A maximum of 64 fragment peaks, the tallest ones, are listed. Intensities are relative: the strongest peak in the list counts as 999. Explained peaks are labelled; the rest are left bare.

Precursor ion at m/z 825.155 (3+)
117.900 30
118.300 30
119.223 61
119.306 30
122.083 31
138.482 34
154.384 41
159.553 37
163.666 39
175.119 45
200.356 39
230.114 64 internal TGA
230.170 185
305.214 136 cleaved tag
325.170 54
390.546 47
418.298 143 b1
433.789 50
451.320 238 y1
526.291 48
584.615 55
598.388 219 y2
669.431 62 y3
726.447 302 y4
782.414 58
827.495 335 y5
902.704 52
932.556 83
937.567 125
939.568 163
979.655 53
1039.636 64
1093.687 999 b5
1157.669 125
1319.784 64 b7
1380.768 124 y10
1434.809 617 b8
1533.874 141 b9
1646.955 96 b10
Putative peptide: [+304.2071]-LK[+304.2071]GADPEDVITGAFK[+304.2071]
Probability correct: 99%
Runners-up: none
Intensity explained: 69% | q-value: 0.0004 | Stretches of unproven order: K2-D5, P6-E7

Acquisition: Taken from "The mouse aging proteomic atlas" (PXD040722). The sample analysed here came from Mus musculus. Enzyme: trypsin. The peptides were measured on Orbitrap Fusion Lumos.